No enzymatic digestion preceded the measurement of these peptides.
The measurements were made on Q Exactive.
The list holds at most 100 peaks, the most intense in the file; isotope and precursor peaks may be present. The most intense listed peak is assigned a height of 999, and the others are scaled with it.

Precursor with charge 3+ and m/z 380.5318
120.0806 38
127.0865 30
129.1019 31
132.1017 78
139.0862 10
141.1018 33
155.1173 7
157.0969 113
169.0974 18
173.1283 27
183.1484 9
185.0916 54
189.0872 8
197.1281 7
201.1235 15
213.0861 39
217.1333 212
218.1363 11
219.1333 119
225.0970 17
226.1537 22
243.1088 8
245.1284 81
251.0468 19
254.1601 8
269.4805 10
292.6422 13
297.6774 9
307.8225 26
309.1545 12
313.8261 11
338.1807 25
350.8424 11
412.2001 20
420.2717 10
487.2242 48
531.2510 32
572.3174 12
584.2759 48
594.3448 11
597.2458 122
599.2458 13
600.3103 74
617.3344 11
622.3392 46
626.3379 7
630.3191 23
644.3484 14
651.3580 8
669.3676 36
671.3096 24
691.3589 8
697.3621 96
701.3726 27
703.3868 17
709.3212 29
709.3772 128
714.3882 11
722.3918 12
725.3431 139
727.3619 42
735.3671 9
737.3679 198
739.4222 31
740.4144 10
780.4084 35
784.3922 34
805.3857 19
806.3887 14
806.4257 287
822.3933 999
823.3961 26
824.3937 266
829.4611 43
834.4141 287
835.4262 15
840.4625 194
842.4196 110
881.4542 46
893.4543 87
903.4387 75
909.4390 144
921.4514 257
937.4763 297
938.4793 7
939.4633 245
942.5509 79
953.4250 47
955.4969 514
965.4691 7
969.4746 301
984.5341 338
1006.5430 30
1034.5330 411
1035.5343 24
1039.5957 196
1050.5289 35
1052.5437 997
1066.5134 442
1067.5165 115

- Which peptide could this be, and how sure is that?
  SPDTNRIHSL (prob. 0.99)

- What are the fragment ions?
  y9 at 1052.54, y8 at 955.50, y9-H2O at 1034.53, y8-H2O at 937.48, b8 at 921.45, y7 at 840.46, y2 at 219.13, a2 at 157.10, int(PDTNRI) at 697.36, a8 at 893.45, y1 at 132.10, b8-H2O at 903.44, b2 at 185.09, int(DTNR) at 487.22, int(PDTNR) at 584.28, b7 at 784.39, y6 at 739.42, y3-H2O at 338.18, b6 at 671.31, y9-H2O iso1 at 1035.53, y2-H2O at 201.12, y6-NH3 at 722.39, y8-H2O iso1 at 938.48